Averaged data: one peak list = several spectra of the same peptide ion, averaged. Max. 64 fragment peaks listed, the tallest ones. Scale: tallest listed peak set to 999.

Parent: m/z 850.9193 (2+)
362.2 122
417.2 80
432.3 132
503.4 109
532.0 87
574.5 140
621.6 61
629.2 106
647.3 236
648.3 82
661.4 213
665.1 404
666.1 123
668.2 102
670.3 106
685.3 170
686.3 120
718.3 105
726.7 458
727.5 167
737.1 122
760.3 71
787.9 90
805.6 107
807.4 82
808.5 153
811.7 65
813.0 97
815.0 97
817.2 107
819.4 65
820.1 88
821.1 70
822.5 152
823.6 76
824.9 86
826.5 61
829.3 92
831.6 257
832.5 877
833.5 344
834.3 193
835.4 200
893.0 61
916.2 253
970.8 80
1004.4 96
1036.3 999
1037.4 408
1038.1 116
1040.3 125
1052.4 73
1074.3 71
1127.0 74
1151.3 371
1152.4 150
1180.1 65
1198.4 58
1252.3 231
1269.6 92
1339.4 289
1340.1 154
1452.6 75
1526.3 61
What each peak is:
362.2,b3
432.3,y4
532.0,b5-H2O
647.3,b6-H2O
648.3,b6-H2O 13C
661.4,y7 or y13-H2O^2
665.1,b6
666.1,b6 13C
670.3,y13^2
726.7,y14^2
808.5,y8
893.0,b8
1036.3,y10
1037.4,y10 13C
1040.3,b9
1151.3,y11
1152.4,y11 13C
1198.4,b11
1252.3,y12
1269.6,b12
1339.4,y13
1452.6,y14
Hits:
* TFLSTDPMFSAAGSIR	very strong, 99%
Chemical formula: C75H117N19O24S | Theoretical neutral mass: 1699.8240 Da | Residues whose order the peaks leave open: T1-F2, P7-M8, S10-A11, G13-R16

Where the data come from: The material is from Schizosaccharomyces pombe. MS2 fragmentation method: CID. Fragment tolerance: 0.5 m/z.